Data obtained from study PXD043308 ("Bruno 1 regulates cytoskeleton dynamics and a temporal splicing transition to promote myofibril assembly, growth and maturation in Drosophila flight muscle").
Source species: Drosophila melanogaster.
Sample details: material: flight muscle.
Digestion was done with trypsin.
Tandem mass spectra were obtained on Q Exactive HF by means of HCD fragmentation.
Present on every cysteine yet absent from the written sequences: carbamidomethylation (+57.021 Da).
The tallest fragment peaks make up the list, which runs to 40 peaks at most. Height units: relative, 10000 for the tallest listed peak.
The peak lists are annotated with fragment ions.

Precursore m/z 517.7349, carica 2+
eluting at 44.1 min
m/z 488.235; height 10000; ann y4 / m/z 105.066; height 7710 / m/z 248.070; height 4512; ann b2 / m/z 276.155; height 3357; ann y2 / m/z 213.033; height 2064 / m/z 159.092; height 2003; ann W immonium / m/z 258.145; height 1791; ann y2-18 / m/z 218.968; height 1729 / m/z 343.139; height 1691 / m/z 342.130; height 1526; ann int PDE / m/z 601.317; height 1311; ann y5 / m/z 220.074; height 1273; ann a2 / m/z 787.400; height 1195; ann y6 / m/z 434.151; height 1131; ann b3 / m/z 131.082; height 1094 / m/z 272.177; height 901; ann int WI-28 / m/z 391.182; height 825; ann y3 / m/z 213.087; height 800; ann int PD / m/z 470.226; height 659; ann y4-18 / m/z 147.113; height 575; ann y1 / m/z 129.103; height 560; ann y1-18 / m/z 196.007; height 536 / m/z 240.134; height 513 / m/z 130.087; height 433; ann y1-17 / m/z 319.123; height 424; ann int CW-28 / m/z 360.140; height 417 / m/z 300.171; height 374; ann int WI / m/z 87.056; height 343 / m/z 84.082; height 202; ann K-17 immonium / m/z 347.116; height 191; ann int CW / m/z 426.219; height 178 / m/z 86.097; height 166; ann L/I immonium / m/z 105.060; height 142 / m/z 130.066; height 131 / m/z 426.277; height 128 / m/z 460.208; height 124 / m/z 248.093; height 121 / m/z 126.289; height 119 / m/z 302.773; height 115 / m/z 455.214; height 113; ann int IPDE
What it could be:
#1 SCWIPDEK - secure
Modifications: only the fixed ones
Elemental formula: C45H67N11O15S
Share of listed intensity explained: 67%
Backbone bonds with an ion: 6 of 7
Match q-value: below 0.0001